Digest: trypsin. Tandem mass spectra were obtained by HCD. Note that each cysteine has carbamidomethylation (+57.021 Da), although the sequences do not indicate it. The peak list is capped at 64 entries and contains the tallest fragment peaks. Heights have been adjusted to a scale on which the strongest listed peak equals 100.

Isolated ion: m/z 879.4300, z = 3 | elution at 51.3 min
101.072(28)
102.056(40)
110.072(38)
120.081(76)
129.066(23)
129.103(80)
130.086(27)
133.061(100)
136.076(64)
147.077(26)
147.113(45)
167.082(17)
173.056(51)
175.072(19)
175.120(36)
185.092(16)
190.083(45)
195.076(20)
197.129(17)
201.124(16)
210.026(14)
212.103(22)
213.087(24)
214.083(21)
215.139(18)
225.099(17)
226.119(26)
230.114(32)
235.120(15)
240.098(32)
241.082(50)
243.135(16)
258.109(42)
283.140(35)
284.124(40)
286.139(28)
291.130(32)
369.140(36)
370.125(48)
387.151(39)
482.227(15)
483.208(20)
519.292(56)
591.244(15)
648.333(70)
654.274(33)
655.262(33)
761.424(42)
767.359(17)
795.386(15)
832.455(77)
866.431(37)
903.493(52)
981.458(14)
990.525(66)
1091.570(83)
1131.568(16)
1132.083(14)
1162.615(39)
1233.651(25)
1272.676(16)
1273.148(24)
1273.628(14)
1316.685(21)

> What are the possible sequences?
QEELGDLVDKEM(+15.99)AATSAAIETATAR (prob. 0.99)

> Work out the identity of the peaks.
m/z 101.072: a1
m/z 102.056: imm E
m/z 173.056: int(GD)
m/z 175.120: y1
m/z 215.139: int(EL-28)
m/z 230.114: a2
m/z 240.098: b2-18
m/z 241.082: b2-17
m/z 243.135: int(EL)
m/z 258.109: b2
m/z 286.139: int(LGD)
m/z 369.140: b3-18
m/z 370.125: b3-17
m/z 387.151: b3
m/z 482.227: b4-18
m/z 483.208: b4-17
m/z 519.292: y5
m/z 648.333: y6
m/z 654.274: b6-18
m/z 655.262: b6-17
m/z 761.424: y7
m/z 767.359: b7-18
m/z 832.455: y8
m/z 866.431: b8-18
m/z 903.493: y9
m/z 981.458: b9-18
m/z 990.525: y10
m/z 1091.570: y11
m/z 1162.615: y12
m/z 1233.651: y13
m/z 1316.685: y14-64

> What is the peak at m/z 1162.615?
The ion at m/z 1162.615 is y12, corresponding to the last 12 residues (ATSAAIETATAR), charge 1+.

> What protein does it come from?
Huntingtin-interacting protein 1 (HIP1, O00291), residues 776 to 800.